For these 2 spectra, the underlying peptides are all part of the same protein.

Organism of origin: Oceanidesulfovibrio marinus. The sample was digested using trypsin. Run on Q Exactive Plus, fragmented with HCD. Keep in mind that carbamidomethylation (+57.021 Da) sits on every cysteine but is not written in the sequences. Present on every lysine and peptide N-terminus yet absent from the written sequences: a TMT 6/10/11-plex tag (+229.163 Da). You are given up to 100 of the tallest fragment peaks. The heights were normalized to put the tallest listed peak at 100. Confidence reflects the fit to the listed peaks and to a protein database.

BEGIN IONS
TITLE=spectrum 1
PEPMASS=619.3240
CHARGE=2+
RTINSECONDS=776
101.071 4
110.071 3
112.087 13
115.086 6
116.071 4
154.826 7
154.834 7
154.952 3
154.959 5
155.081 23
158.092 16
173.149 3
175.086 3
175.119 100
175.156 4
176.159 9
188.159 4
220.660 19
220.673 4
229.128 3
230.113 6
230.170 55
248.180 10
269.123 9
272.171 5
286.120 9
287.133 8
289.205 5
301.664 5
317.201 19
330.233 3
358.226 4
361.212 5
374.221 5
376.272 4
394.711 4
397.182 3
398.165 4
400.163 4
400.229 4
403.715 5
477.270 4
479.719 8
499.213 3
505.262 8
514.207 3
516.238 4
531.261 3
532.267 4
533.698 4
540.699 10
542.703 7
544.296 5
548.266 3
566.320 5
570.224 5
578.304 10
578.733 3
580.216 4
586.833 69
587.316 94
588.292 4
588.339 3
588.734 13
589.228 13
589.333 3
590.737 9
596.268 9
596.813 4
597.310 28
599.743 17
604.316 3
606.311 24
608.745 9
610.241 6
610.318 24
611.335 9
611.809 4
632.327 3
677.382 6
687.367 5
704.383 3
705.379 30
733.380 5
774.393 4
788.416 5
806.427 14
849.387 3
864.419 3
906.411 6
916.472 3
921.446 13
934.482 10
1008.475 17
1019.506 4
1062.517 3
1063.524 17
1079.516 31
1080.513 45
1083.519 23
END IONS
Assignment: SGMTVTQER
Probability correct: 99%
Labelled peaks:
101.07 imm. Q
112.09 imm. R-NH3
158.09 y1-NH3
175.12 y1
230.17 intact tag
287.13 y2-NH3
289.21 a1
317.20 b1
374.22 b2
477.27 a3
505.26 b3
516.24 y4-NH3
588.29 b4-H2O
606.31 b4
610.32 precursor-H2O(2+)
632.33 y5
677.38 a5
687.37 b5-H2O
705.38 b5
733.38 y6
788.42 b6-H2O
806.43 b6
864.42 y7
916.47 b7-H2O
921.45 y8
934.48 b7
1063.52 b8

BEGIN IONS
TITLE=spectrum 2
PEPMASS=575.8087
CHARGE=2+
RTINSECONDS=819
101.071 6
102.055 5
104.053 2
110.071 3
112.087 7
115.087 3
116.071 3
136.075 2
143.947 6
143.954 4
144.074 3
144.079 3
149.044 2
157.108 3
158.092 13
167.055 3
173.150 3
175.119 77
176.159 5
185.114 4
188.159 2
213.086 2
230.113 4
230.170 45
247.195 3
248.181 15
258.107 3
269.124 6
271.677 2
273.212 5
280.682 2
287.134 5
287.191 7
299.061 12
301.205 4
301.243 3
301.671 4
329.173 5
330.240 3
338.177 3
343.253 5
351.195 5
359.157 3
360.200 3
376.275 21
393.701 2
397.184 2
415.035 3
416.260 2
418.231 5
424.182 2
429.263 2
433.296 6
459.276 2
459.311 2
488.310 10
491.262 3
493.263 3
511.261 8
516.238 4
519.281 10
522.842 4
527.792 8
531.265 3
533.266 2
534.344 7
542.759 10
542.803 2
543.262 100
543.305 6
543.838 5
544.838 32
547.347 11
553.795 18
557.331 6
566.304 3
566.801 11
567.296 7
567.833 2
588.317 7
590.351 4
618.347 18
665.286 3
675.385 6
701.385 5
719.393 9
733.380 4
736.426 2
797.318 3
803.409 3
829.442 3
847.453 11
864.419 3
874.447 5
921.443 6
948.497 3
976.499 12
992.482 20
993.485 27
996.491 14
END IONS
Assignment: GMTVTQER
Probability correct: 99%
Labelled peaks:
101.07 imm. Q
102.06 imm. E
104.05 imm. M
112.09 imm. R-NH3
157.11 y1-H2O
158.09 y1-NH3
175.12 y1
230.17 intact tag
287.13 y2-NH3
287.19 b1
359.16 int TQE
418.23 b2
516.24 y4-NH3
519.28 b3
533.27 y4
566.80 precursor-H2O(2+)
567.30 precursor-NH3(2+)
590.35 a4
618.35 b4
701.39 b5-H2O
719.39 b5
733.38 y6
829.44 b6-H2O
847.45 b6
864.42 y7
948.50 a7
976.50 b7

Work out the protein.
Amino acid ABC transporter substrate-binding protein (DQK91_19230, A0A6P1ZBH2).

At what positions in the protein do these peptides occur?
SGMTVTQER (103-111), GMTVTQER (104-111).

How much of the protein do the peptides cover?
Out of 272 residues, 9; that is 3%.